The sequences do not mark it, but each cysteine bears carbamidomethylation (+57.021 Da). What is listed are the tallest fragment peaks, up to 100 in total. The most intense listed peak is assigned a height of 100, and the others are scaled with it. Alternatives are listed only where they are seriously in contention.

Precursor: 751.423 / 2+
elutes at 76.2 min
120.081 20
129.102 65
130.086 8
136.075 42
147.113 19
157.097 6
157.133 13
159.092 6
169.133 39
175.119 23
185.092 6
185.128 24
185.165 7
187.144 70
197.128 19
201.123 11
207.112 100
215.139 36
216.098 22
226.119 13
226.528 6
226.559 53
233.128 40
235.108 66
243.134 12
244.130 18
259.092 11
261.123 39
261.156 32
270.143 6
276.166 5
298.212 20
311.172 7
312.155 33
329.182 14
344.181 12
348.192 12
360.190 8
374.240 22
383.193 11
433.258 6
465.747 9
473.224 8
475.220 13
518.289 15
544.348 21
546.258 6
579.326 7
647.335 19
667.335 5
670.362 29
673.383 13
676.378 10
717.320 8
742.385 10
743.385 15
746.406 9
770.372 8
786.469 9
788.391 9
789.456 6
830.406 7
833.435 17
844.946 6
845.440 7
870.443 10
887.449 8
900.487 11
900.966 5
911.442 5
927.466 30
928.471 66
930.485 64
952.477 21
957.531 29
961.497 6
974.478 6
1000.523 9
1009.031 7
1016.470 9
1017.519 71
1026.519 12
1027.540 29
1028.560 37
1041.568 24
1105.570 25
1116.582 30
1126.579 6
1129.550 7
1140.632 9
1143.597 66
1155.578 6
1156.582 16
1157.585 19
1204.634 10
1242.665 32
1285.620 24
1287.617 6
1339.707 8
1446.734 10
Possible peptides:
  AIIVGSGDIGLIM(ox)AR [fairly high]
Modifications: oxidation on M13 | Monoisotopic mass: 1500.8334 Da | Intensity explained: 9% | Backbone bonds with an ion: 7 of 14 | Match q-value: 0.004 | Species: Fervidobacterium pennivorans | Residues whose order the peaks leave open: A1-I2, G5-S6, G7-D8, G10-A14
Assigned peaks: {"y_1": 175.119, "y_6": 676.378, "y_7": 789.456, "y_9": 961.497, "y_11": 1105.570, "y_12": 1204.634, "b_2": 185.128, "b_3": 298.212, "y_11-CH4SO": 1041.568, "y_12-CH4SO": 1140.632, "a_2": 157.133}
Likely interfering peptide: YPVDAGNLEGILNK (2+), giving y_1 147.113, b_2 261.123, y_2 261.156, b_3 360.190, y_3 374.240, b_4 475.220, y_5 544.348, b_5 546.258, y_6 673.383, b_7 717.320, y_7 786.469, b_8 830.406, y_9 957.531, b_10 1016.470, b_11 1129.550, y_11 1143.597, y_12 1242.665

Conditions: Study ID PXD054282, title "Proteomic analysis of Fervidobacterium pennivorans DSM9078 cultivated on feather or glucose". Derived from Fervidobacterium pennivorans DSM 9078. Recorded for this sample: strain: DSM 9078; genome: CP003260. For digestion, trypsin was used. Acquisition instrument: Orbitrap Exploris 480.